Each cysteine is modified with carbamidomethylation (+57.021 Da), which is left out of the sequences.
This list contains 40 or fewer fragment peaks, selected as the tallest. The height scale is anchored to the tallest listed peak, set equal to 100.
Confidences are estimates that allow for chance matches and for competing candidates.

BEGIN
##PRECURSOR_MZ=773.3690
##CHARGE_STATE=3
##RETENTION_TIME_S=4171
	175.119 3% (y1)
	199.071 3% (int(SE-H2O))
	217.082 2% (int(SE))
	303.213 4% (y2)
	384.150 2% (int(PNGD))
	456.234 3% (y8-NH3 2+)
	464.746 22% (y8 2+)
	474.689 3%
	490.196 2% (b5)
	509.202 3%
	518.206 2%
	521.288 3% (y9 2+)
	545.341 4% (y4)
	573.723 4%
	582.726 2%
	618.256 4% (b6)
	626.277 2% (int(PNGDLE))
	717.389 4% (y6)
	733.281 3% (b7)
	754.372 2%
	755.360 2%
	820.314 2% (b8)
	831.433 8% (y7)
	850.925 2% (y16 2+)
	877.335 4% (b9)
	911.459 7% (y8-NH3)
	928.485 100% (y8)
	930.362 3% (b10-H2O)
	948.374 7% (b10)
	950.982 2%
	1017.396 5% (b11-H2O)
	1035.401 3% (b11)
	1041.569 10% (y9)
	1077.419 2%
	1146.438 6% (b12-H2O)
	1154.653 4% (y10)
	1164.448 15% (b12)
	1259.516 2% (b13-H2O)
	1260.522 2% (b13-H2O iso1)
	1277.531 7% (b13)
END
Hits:
1. SPSM[+15.9949]AQDSGASELLPNGDLEKR, 85%
2. PSSM[+15.9949]AQDSGASELLPNGDLEKR, 15%
The order of two neighbouring residues is in doubt.
Theoretical neutral mass: 2317.0856 Da
Precursor error: -0.2 ppm
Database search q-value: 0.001
Protein: DNA (cytosine-5)-methyltransferase 3A (DNMT3A, Q9Y6K1)
Protein positions: 75-96
Neutral mass: 2317.085 Da
Residues the ladder does not order: S1-A5, G17-D18, L19-E20

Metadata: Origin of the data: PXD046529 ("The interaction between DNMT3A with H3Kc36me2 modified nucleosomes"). Organism of origin: Homo sapiens. Proteolysis: trypsin. Instrument = Orbitrap Fusion Lumos.